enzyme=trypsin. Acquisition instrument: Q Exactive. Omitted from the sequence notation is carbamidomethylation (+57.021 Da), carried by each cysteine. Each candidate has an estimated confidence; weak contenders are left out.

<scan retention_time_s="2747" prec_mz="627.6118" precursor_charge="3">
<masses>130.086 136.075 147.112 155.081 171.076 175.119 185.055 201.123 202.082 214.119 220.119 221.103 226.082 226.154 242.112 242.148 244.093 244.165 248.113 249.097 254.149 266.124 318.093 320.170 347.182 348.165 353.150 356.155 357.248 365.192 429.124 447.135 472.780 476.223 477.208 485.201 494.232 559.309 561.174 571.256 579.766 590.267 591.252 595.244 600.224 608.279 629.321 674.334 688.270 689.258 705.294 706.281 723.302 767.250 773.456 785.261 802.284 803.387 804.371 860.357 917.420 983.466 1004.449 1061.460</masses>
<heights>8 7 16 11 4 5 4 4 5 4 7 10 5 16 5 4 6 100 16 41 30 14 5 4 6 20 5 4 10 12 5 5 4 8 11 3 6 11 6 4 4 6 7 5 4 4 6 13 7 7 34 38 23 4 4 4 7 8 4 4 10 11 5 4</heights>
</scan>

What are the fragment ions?
147.112 y1 | 244.165 y2 | 357.248 y3 | 559.309 y5 | 674.334 y6 | 917.420 y8 | 1004.449 y9 | 1061.460 y10 | 579.766 y11(2+) | 266.124 b2 | 365.192 b3 | 494.232 b4 | 608.279 b5 | 723.302 b6 | 130.086 y1-NH3 | 226.154 y2-H2O | 571.256 y11-NH3(2+) | 248.113 b2-H2O | 249.097 b2-NH3 | 347.182 b3-H2O | 348.165 b3-NH3 | 476.223 b4-H2O | 477.208 b4-NH3 | 590.267 b5-H2O | 591.252 b5-NH3 | 706.281 b6-NH3 | 353.150 b6-H2O(2+) | 860.357 b8-NH3 | 595.244 b11-H2O(2+) | 155.081 int PG | 202.082 int SN | 226.082 int EN-H2O | 242.112 int PGS | 244.093 int EN | 318.093 int DSD | 356.155 int PGSN | 447.135 int EDSD | 485.201 int PGSNE | 600.224 int PGSNED

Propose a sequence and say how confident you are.
QHVENDPGSNEDSDIPK
Match confidence: high

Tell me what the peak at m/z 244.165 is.
What appears at m/z 244.165 is y2, namely the last 2 residues (PK), charge 1+.

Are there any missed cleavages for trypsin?
None were missed.

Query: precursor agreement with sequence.
m/z (calc) = 627.6134; error = -2.6 ppm.